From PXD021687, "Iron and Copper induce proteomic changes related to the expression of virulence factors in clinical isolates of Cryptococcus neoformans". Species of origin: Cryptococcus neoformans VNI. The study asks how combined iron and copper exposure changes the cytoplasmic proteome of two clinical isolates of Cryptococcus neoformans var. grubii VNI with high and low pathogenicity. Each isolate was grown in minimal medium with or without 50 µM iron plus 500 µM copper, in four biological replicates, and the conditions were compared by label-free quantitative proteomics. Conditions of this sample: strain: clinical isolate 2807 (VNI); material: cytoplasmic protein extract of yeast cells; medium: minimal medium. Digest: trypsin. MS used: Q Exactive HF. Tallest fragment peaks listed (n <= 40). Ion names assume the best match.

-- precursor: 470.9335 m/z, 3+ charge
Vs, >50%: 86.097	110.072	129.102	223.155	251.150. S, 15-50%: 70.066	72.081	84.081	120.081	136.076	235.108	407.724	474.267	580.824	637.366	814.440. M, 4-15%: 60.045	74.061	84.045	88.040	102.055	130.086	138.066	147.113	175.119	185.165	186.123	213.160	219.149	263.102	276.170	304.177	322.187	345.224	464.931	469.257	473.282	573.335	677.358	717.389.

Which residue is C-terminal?
Arginine (R).

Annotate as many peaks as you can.
60.045  immonium S
70.066  immonium P
72.081  immonium V
84.045  immonium E-H2O
84.081  immonium K-NH3
86.097  immonium L/I
102.055  immonium E
110.072  immonium H
120.081  immonium F
175.119  y1
223.155  a2
251.150  b2
276.170  internal FK
304.177  b3-H2O
322.187  b3
345.224  y3
407.724  y8(2+)
464.931  precursor-H2O(3+)
469.257  b4
474.267  y4
573.335  y5
580.824  y11(2+)
637.366  y12(2+)
717.389  y7
814.440  y8

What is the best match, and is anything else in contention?
1) HIAFKPGSVEGIR (99%)

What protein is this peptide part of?
Fatty acid synthase subunit beta, fungi type (CNAG_02099, J9VVH4), residues 711 to 723.

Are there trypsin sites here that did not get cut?
There are none.

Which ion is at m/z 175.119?
The ion at m/z 175.119 is y1, corresponding to the last residue (R), charge 1+.

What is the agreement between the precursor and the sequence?
The theoretical value, m/z 470.9333, yields a relative error of +0.5 ppm.